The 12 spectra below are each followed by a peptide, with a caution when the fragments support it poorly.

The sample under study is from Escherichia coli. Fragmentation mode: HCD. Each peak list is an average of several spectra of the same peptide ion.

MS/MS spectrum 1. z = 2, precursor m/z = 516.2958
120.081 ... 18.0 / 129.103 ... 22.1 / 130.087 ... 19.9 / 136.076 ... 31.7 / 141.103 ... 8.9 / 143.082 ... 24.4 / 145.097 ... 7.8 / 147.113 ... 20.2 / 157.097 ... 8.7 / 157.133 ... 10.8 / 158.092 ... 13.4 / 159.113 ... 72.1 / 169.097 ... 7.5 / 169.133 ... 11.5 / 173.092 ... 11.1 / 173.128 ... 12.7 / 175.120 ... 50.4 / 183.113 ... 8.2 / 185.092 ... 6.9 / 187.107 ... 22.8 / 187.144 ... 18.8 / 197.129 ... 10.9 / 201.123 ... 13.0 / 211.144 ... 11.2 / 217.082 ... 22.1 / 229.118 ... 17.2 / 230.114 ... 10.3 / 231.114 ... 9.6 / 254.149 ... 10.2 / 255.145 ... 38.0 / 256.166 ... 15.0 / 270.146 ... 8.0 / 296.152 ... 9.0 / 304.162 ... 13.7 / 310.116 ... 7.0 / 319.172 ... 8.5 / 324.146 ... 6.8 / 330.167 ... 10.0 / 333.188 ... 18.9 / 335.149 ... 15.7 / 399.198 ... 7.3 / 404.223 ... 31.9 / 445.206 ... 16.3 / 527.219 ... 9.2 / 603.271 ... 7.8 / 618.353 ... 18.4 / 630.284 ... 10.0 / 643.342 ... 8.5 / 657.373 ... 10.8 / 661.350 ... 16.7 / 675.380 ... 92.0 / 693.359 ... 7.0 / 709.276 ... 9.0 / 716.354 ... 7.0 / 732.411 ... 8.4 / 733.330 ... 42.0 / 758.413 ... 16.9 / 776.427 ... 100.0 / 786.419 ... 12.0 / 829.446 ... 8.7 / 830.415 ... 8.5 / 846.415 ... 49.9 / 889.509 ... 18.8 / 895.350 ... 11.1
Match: AALTGTLAGTR (secure)
Mods: none
Chemical formula: C43H78N14O15
Theoretical neutral mass: 1030.5771 Da
Taxon: Escherichia coli
Order not fixed by the main ion series: T6-L7, G9-T10
Interpreted peaks: b2 (143.082), y1-NH3 (158.092), y1 (175.120), int AGT (230.114), b3 (256.166), y3 (333.188), y4 (404.223), y6 (618.353), y7-H2O (657.373), y7 (675.380), y8-H2O (758.413), y8 (776.427), y9 (889.509)

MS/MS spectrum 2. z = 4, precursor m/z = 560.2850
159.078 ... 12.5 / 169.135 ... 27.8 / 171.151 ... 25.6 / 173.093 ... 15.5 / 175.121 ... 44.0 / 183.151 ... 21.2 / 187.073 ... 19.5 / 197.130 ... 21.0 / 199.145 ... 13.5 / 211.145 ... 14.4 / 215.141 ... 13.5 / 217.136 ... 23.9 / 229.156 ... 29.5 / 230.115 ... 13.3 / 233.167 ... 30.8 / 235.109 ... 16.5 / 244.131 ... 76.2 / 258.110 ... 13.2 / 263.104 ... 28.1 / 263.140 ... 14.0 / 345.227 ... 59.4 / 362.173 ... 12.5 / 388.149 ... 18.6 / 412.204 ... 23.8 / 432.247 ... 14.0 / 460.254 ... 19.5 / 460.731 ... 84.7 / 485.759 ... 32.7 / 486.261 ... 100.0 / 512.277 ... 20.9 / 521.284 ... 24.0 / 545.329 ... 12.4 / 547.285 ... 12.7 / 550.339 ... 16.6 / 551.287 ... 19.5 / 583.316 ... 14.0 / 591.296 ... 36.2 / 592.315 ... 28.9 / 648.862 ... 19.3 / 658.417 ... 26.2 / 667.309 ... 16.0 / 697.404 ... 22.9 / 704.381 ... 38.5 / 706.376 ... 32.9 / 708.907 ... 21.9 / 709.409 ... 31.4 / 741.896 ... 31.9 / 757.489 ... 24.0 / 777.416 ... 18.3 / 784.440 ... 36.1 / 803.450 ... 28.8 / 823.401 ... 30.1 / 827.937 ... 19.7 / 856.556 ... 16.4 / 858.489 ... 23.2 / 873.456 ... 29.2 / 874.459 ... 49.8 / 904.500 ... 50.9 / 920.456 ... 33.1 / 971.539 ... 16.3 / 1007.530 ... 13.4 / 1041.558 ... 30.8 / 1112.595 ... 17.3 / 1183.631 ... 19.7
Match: ADNSPVTAADIAAHTVIMDGLR (secure)
Mods: none
Chemical formula: C94H156N28O33S
Theoretical neutral mass: 2237.1110 Da
Taxon: Escherichia coli
Order not fixed by the main ion series: A1-D2, N3-S4, P5-V6, G20-L21
Interpreted peaks: a2 (159.078), y1 (175.121), b2 (187.073), int TAA (244.131), int AAD (258.110), y3 (345.227), b4 (388.149), y4 (460.254), y9-H2O^2 (512.277), y9^2 (521.284), y11-H2O^2 (583.316), y5 (591.296), y11^2 (592.315), y12^2 (648.862), b7-H2O (667.309), y6 (704.381), y13^2 (706.376), y14^2 (741.896), y15^2 (777.416), y7 (803.450), y16^2 (827.937), y8 (904.500), y9 (1041.558), y10 (1112.595), y11 (1183.631)

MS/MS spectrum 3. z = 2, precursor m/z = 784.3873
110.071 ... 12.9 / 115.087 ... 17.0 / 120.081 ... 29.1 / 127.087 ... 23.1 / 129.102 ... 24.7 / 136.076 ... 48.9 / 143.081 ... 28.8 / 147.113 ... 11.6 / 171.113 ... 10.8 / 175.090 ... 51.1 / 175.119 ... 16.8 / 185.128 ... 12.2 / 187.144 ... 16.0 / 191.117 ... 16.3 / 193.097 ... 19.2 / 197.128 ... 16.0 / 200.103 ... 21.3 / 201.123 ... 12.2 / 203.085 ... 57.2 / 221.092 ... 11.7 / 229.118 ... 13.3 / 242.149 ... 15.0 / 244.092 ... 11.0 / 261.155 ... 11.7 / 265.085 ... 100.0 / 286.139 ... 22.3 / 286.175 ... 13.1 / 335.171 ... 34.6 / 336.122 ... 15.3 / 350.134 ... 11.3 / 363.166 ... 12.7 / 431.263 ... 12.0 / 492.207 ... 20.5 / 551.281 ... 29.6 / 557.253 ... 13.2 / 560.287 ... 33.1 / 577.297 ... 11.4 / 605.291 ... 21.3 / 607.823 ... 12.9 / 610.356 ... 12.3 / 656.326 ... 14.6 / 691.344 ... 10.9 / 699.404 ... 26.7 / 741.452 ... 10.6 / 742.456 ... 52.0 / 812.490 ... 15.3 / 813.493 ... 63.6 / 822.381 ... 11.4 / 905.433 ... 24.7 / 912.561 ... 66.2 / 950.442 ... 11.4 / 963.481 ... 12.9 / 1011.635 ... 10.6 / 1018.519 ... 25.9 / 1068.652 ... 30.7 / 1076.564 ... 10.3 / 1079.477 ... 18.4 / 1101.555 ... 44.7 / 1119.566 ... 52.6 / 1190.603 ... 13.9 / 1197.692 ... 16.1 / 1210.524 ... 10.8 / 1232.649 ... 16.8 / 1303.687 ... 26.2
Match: AAGYELGKDITLAMD (secure)
Mods: none
Chemical formula: C68H110N16O24S
Theoretical neutral mass: 1566.7600 Da
Taxon: Escherichia coli
Order not fixed by the main ion series: G7-D9, M14-D15
Interpreted peaks: a2 (115.087), imm(Y) (136.076), b2 (143.081), b3 (200.103), y2 (265.085), int TLA (286.175), a4 (335.171), y3 (336.122), int GYE (350.134), b4 (363.166), b5 (492.207), b11-H2O^2 (551.281), b11^2 (560.287), a6 (577.297), b6 (605.291), b12-H2O^2 (607.823), b9 (905.433), y9 (963.481), b10 (1018.519), y10 (1076.564), b11-H2O (1101.555), b11 (1119.566), b12 (1232.649), b13 (1303.687)

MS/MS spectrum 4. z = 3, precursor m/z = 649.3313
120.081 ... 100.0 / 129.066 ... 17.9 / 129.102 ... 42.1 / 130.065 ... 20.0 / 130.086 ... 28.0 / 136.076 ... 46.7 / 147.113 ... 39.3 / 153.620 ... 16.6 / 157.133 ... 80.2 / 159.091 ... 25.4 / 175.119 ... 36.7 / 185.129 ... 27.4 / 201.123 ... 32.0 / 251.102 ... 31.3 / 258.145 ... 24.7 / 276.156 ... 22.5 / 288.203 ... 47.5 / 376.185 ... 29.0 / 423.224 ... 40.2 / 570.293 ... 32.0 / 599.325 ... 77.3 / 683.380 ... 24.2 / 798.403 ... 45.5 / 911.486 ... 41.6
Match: ALN[Deamidated]YTTEQILDLFFEK (secure)
Mods: deamidation on N3
Chemical formula: C91H136N18O29
Theoretical neutral mass: 1944.9721 Da
Taxon: Escherichia coli
Order not fixed by the main ion series: A1-L2, N3-I9
Interpreted peaks: imm(F) (120.081), y1-H2O (129.102), y1-NH3 (130.086), imm(Y) (136.076), y1 (147.113), a2 (157.133), b2 (185.129), y2-H2O (258.145), y2 (276.156), int DLF (376.185), y3 (423.224), y4 (570.293), y5 (683.380), y6 (798.403), y7 (911.486)

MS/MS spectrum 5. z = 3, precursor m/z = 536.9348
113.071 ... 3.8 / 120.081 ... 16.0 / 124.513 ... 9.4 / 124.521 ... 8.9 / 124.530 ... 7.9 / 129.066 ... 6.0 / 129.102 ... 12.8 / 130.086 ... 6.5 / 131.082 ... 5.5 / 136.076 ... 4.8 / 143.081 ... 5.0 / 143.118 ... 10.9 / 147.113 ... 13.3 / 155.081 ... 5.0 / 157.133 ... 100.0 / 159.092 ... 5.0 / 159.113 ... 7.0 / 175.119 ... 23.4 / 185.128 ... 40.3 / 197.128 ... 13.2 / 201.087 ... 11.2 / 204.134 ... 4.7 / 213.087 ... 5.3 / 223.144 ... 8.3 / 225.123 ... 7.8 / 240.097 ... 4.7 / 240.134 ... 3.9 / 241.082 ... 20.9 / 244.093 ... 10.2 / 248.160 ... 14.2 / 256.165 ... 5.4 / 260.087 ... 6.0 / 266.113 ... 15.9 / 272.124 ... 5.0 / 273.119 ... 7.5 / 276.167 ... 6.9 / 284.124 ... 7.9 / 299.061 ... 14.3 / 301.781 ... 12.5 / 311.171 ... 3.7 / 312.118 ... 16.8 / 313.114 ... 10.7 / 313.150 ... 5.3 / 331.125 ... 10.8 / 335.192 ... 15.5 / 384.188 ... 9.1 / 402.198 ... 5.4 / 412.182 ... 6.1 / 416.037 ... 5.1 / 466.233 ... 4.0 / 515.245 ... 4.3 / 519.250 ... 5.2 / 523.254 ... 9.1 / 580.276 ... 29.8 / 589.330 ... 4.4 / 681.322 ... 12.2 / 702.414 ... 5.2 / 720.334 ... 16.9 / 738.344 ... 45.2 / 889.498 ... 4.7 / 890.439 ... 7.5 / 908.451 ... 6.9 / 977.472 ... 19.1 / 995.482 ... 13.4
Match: AIAGDSVSGLGTGGMSTK (secure)
Mods: none
Chemical formula: C65H113N19O26S
Theoretical neutral mass: 1607.7825 Da
Taxon: Escherichia coli
Order not fixed by the main ion series: A1-I2, G4-S6, G9-L10
Interpreted peaks: int AG (129.066), y1-H2O (129.102), y1-NH3 (130.086), y1 (147.113), a2 (157.133), b2 (185.128), int AGD (244.093), y2 (248.160), b3 (256.165), int GDS (260.087), int GTGG (273.119), int AGDS (331.125), y3 (335.192), y4 (466.233), b6 (515.245), y5 (523.254), y6 (580.276), y7 (681.322), y8-H2O (720.334), y8 (738.344), y10-H2O (890.439), y10 (908.451), y11-H2O (977.472), y11 (995.482)

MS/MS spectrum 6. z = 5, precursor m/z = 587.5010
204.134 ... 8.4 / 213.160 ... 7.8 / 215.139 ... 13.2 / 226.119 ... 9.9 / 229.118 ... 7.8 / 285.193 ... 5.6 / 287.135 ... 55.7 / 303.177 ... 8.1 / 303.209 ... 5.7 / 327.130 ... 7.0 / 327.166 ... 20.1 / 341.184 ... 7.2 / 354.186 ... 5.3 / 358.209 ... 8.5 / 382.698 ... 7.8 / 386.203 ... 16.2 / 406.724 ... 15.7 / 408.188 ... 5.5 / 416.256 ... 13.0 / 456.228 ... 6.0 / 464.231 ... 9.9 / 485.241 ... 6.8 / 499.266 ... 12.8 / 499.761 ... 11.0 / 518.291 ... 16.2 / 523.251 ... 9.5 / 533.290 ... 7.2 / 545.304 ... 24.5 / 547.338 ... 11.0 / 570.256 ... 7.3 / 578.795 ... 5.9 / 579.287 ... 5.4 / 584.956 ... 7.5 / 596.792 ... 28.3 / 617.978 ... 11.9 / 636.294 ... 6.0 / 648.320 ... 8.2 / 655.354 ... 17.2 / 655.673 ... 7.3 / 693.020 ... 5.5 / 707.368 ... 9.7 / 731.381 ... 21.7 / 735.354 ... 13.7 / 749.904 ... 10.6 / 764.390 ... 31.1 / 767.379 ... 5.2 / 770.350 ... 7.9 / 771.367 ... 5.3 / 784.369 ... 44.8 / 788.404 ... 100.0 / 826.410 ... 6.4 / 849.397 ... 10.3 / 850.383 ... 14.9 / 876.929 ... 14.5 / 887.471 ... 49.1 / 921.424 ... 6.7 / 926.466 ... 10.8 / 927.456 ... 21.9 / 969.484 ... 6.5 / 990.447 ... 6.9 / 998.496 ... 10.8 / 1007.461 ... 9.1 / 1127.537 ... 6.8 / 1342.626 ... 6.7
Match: AKKPDNWEIVGKPQSQEAYGC[Carbamidomethyl]MLRK (secure)
Mods: carbamidomethylation on C21
Chemical formula: C128H205N37O38S2
Theoretical neutral mass: 2932.4688 Da
Taxon: Escherichia coli
Order not fixed by the main ion series: A1-E8, G11-K12, P13-Q14, S15-Q16, M22-K25
Interpreted peaks: int VGK (285.193), int PDN (327.130), int KPD (341.184), y5^2 (354.186), y6^2 (382.698), y7^2 (464.231), b8^2 (485.241), y13^3 (523.251), y4 (547.338), int PQSQE (570.256), y15^3 (584.956), y16^3 (617.978), y17^3 (655.673), y5 (707.368), y6 (764.390), y13^2 (784.369), y15^2 (876.929), y16^2 (926.466), y7 (927.456), b8 (969.484), y8 (998.496), y9 (1127.537), y11 (1342.626)

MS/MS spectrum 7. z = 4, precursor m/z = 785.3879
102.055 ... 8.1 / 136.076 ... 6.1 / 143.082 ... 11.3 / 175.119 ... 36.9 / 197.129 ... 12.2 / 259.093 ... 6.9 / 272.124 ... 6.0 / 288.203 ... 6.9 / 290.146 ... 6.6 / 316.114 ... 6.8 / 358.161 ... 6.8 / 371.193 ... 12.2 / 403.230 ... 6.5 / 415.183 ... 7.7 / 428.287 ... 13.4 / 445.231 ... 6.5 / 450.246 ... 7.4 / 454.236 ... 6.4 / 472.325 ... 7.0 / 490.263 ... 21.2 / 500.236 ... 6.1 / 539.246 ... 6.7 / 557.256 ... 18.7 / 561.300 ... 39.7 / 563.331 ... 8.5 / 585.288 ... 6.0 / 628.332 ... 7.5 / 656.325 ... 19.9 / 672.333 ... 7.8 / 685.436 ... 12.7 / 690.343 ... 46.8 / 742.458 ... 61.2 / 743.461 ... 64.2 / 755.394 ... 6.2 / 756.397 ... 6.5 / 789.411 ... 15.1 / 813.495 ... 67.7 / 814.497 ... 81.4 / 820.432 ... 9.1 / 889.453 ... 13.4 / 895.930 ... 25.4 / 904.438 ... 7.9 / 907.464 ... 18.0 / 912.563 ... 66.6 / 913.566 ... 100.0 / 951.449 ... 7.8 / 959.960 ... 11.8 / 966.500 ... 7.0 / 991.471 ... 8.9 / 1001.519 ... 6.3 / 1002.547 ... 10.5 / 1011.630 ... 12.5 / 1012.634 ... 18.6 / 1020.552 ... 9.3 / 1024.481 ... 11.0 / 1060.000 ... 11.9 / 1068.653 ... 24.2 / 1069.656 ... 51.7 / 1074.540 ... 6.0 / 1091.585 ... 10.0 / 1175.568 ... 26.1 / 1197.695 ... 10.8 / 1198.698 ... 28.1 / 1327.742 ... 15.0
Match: AAGLHLQESIAEQGALRDASESDVEASLDR (secure)
Mods: none
Chemical formula: C129H212N40O51
Theoretical neutral mass: 3137.5225 Da
Taxon: Escherichia coli
Order not fixed by the main ion series: G3-H5, Q7-E8, G14-A19, S20-E21
Interpreted peaks: imm(E) (102.055), b2 (143.082), y1 (175.119), y2 (290.146), int LQE (371.193), y3 (403.230), int DVEA (415.183), b9-H2O^2 (445.231), b5 (450.246), b9^2 (454.236), y4 (490.263), y5 (561.300), b6 (563.331), y6-H2O (672.333), y6 (690.343), y7 (789.411), b8 (820.432), b9-H2O (889.453), y17^2 (895.930), y8 (904.438), b9 (907.464), y18-NH3^2 (951.449), y18^2 (959.960), b19^2 (966.500), y9 (991.471), b10-H2O (1002.547), b10 (1020.552), y19^2 (1024.481), y20^2 (1060.000), b21^2 (1074.540), b11 (1091.585), b23^2 (1175.568)

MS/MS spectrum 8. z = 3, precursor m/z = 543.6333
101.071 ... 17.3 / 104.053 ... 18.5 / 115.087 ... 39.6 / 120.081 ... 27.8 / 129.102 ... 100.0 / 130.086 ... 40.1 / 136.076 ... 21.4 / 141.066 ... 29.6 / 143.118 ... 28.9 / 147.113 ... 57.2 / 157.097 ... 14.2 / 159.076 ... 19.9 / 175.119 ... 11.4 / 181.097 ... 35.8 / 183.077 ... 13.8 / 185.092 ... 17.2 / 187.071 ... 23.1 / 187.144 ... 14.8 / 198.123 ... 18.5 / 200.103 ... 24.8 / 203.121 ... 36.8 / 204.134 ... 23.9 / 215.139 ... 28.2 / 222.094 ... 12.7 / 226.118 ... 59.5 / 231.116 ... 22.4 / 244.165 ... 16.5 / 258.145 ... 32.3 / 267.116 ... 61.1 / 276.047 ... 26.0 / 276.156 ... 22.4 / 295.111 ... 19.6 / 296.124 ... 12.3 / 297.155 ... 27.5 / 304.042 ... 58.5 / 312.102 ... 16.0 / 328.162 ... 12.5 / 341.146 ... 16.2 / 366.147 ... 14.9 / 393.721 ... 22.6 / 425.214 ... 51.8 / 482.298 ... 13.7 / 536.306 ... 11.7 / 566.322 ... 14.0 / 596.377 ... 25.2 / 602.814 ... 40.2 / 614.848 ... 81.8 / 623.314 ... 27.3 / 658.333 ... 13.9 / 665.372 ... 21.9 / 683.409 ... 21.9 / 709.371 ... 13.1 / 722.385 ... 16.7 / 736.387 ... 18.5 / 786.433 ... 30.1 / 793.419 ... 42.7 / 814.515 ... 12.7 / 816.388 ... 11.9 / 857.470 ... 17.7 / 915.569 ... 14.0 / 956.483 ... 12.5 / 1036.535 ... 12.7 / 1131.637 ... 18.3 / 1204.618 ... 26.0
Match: ADLTPSETAQLNLKK (secure)
Mods: none
Chemical formula: C70H121N19O25
Theoretical neutral mass: 1627.8781 Da
Taxon: Escherichia coli
Order not fixed by the main ion series: A1-D2, S6-E7, A9-K14
Interpreted peaks: imm(Q) (101.071), y1-H2O (129.102), y1-NH3 (130.086), y1 (147.113), a2 (159.076), b2 (187.071), y10^2 (566.322), y11^2 (614.848), y12^2 (665.372), y7 (814.515), y8 (915.569), y10 (1131.637)

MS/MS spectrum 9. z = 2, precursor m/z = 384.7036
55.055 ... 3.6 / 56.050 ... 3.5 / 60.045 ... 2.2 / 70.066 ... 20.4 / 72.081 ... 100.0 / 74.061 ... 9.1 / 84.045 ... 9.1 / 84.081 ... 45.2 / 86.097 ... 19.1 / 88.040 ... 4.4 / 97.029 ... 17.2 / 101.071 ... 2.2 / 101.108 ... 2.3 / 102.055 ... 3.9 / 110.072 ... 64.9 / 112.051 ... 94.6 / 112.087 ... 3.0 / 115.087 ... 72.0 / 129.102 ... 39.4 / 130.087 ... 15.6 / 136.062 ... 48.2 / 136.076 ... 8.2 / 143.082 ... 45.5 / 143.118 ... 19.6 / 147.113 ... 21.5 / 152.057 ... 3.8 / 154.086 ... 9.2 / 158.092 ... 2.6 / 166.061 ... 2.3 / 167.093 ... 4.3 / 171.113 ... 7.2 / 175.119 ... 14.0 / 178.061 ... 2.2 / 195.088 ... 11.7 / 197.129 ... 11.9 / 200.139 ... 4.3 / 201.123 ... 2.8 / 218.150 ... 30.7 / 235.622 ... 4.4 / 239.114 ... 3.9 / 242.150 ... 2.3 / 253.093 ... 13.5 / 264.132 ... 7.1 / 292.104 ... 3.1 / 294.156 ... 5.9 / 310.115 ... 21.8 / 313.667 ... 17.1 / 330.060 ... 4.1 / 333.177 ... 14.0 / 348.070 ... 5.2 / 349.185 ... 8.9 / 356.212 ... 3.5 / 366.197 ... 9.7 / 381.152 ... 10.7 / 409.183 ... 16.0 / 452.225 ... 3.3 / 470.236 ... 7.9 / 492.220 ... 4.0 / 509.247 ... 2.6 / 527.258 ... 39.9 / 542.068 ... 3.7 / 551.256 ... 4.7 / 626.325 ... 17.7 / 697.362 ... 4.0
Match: AAVGHDAK (secure)
Mods: none
Chemical formula: C32H53N11O11
Theoretical neutral mass: 767.3926 Da
Taxon: Escherichia coli
Order not fixed by the main ion series: none
Interpreted peaks: imm(V) (72.081), imm(K-NH3) (84.081), imm(D) (88.040), imm(K) (101.108), imm(H) (110.072), a2 (115.087), y1-H2O (129.102), y1-NH3 (130.087), b2 (143.082), int AV-CO (143.118), y1 (147.113), int GH-CO (167.093), int AV (171.113), int GH (195.088), y2-H2O (200.139), y2-NH3 (201.123), y2 (218.150), y4^2 (235.622), b3 (242.150), int HD (253.093), y5^2 (264.132), int VGH (294.156), int GHD (310.115), y6^2 (313.667), y3 (333.177), y7^2 (349.185), int GHDA (381.152), int VGHD (409.183), y4-H2O (452.225), y4 (470.236), y5-H2O (509.247), y5 (527.258), b6 (551.256), y6 (626.325), y7 (697.362)

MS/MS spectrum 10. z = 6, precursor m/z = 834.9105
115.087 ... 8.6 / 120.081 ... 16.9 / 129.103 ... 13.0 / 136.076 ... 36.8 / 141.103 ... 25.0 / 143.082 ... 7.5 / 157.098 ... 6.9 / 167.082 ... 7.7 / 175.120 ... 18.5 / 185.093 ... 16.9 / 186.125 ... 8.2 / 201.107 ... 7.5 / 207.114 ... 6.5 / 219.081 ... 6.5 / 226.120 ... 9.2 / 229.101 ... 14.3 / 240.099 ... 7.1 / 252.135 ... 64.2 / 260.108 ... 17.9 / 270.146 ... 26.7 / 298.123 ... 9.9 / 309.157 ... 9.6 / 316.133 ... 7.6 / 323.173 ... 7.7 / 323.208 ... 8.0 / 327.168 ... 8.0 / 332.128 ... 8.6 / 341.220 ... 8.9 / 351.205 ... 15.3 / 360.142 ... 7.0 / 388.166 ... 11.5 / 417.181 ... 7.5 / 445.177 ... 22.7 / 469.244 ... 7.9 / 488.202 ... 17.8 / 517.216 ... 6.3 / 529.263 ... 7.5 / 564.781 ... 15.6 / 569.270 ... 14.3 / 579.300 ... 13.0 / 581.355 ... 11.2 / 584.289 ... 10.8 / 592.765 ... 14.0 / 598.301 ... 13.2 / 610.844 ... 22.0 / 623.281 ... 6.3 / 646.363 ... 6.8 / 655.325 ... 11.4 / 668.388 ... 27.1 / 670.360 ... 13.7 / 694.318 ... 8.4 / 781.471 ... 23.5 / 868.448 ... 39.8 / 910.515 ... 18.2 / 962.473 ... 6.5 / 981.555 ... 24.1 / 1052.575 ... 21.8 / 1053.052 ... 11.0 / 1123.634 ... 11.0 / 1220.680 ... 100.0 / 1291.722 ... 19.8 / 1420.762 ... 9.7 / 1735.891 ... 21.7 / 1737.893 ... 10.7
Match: AAPAASFPVMQQAYAAPMMQQPAQSNAAAPATVPSMEAPAAAEISGHIVR (probable)
Mods: none
Chemical formula: C217H343N61O67S4
Theoretical neutral mass: 5003.4191 Da
Taxon: Escherichia coli
Order not fixed by the main ion series: P3-S6, F7-V33, P34-M36, G46-V49
Interpreted peaks: a2 (115.087), imm(F) (120.081), imm(Y) (136.076), b2 (143.082), int PS-CO (157.098), int PS-H2O (167.082), y1 (175.120), int PS (185.093), int PM-CO (201.107), int SM (219.081), int QP (226.120), int PM (229.101), int PAT-H2O (252.135), int MQ (260.108), int PAT (270.146), int PSM-H2O (298.123), int PSM (316.133), int PAAS (327.168), int MEA (332.128), int PMM (360.142), int MQQ (388.166), int PSME (445.177), b6 (469.244), int PMMQ (488.202), int PAQSNA (569.270), y17^3 (579.300), y5 (581.355), int PVMQQ (584.289), b7-H2O (598.301), y12^2 (610.844), y13^2 (646.363), int PVMQQA (655.325), y6 (668.388), y7 (781.471), y17^2 (868.448), y8 (910.515), y9 (981.555), y11 (1123.634), y12 (1220.680), y13 (1291.722), y14 (1420.762), y17 (1735.891)

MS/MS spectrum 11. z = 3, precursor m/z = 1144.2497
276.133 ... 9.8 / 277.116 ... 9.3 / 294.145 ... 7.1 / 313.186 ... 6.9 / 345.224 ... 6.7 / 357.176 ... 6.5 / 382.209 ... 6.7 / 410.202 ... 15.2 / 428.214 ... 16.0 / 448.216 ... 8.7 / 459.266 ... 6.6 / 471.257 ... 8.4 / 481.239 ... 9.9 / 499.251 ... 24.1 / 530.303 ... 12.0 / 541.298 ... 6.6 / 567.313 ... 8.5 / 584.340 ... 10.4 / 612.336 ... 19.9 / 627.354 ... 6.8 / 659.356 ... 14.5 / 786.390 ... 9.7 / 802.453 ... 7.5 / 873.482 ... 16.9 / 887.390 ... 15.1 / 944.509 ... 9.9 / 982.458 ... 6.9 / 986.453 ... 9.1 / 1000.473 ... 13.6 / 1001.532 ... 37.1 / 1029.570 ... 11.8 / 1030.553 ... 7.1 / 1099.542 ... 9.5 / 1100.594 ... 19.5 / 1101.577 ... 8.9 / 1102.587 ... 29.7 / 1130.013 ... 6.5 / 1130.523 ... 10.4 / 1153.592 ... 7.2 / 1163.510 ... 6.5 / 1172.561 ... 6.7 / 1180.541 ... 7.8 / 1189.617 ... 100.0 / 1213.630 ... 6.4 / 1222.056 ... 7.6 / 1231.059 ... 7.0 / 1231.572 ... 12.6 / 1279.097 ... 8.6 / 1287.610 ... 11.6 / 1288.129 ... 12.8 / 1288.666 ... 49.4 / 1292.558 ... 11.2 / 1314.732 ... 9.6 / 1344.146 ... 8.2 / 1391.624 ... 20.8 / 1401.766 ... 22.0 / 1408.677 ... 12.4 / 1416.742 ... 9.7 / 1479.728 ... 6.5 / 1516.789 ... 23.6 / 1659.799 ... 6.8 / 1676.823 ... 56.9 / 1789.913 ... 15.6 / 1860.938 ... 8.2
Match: AGLTMSDLTLIDMHEAFAAQTLANIQLLGSER (uncertain)
Interpreted peaks: y4 (448.216), y7 (802.453), y9 (1029.570), y10 (1100.594), y30^3 (1101.577), b12-H2O (1213.630), y12 (1314.732)

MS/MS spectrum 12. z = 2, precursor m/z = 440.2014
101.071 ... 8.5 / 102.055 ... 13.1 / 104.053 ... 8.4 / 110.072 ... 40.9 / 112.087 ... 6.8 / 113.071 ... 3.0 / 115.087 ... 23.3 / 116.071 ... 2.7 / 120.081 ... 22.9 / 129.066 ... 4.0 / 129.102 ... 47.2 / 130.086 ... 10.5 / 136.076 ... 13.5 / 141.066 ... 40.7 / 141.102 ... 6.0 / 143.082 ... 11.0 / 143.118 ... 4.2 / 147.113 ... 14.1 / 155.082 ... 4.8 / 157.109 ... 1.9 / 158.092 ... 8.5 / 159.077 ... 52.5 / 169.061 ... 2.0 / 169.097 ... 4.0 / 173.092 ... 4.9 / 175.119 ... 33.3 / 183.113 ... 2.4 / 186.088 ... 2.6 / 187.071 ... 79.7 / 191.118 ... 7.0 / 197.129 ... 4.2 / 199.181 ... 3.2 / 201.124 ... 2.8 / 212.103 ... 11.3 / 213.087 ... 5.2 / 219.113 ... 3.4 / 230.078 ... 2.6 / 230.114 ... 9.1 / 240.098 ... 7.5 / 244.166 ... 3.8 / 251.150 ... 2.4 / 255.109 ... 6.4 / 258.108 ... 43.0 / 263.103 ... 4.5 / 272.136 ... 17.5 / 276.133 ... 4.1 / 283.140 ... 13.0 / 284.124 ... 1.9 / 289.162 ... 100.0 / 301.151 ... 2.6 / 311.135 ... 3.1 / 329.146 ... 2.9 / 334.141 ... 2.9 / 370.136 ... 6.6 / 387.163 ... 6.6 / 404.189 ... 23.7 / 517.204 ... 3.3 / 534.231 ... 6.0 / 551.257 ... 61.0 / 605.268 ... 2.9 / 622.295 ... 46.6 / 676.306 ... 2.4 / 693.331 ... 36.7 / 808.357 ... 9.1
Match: ADAAFDNR (secure)
Mods: none
Chemical formula: C36H54N12O14
Theoretical neutral mass: 878.3882 Da
Taxon: Escherichia coli
Order not fixed by the main ion series: none
Interpreted peaks: imm(R-NH3) (112.087), int AA-CO (115.087), imm(F) (120.081), int AA (143.082), y1-H2O (157.109), y1-NH3 (158.092), a2 (159.077), b2-H2O (169.061), y1 (175.119), b2 (187.071), int AF-CO (191.118), int AF (219.113), int DN (230.078), a3 (230.114), b3-H2O (240.098), b3 (258.108), int FD (263.103), y2-NH3 (272.136), y4^2 (276.133), y2 (289.162), a4 (301.151), b4-H2O (311.135), b4 (329.146), int AFD (334.141), y3-NH3 (387.163), y3 (404.189), y4-NH3 (534.231), y4 (551.257), y5-NH3 (605.268), y5 (622.295), y6-NH3 (676.306), y6 (693.331), y7 (808.357)